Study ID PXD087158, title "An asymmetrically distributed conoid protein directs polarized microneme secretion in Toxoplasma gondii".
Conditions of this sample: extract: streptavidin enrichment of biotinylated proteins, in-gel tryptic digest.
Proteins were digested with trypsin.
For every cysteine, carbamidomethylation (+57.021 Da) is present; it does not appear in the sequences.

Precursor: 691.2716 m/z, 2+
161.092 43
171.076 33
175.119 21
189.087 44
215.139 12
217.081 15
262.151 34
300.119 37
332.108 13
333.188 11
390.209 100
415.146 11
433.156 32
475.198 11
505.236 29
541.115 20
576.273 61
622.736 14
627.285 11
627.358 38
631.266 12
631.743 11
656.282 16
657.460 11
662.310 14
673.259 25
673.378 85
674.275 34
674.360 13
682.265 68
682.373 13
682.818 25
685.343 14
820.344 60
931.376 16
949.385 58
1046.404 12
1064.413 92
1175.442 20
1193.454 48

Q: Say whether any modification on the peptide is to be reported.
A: Nope.

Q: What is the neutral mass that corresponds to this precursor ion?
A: It is 1380.529 Da, since (m/z − 1.00728) × 2 gives that value.

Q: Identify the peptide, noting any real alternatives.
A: TSEDEEDGEGASR
Confidence: confident, 99%

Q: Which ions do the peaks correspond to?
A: a2 at 161.092, b2-H2O at 171.076, y1 at 175.119, b2 at 189.087, int(SE) at 217.081, y2 at 262.151, b3-H2O at 300.119, int(SED) at 332.108, y3 at 333.188, y4 at 390.209, b4-H2O at 415.146, b4 at 433.156, y9^2 at 475.198, y6 at 576.273, y12-H2O^2 at 631.743, y7-NH3 at 674.275, parent-H2O^2 at 682.265, y8 at 820.344, y9-H2O at 931.376, y9 at 949.385, y10-H2O at 1046.404, y10 at 1064.413, y11-H2O at 1175.442, y11 at 1193.454